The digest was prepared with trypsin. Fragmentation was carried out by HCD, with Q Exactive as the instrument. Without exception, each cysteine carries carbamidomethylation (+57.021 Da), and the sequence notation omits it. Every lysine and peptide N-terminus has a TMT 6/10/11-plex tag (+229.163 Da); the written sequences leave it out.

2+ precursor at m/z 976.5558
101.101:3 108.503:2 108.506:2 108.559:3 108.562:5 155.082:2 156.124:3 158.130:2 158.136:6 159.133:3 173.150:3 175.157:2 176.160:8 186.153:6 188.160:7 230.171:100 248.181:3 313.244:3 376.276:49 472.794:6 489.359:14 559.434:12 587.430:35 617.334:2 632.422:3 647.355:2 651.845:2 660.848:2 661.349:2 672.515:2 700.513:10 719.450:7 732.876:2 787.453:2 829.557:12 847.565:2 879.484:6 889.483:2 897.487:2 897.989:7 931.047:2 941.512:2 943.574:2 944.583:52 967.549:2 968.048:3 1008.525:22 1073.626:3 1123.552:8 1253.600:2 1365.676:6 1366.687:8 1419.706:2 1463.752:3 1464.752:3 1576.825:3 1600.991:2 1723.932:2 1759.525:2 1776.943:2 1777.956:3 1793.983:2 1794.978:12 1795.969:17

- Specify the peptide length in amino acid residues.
  It has 10 residues.

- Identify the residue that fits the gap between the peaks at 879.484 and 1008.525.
  Measured gap 129.041 versus residue mass 129.043: a match to glutamate (E).

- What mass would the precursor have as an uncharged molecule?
  Computed: 1951.097 Da. Method: (m/z − 1.00728) × 2.

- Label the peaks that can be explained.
  230.171 tag ion, 944.583 b4, 376.276 y1, 587.430 b1, 1008.525 y6, 489.359 y2, 829.557 b3, 559.434 a1, 700.513 b2, 1366.687 y9 isotope, 1123.552 y7, 719.450 y4, 879.484 y5, 1365.676 y9, 968.048 precursor-NH3++, 1073.626 b5, 1464.752 b8 isotope, 1576.825 b9, 1463.752 b8, 967.549 precursor-H2O++, 672.515 a2, 617.334 b6++

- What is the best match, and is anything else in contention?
  KLEDECTELK
How sure: 0.99

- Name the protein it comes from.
  Myosin-7B (Myh7b, A2AQP0), residues 949 to 958.

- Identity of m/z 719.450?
  m/z 719.450 is y4: the last 4 residues (TELK), charge 1+.

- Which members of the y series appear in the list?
  y1, y2, y4, y5, y6, y7 and y9.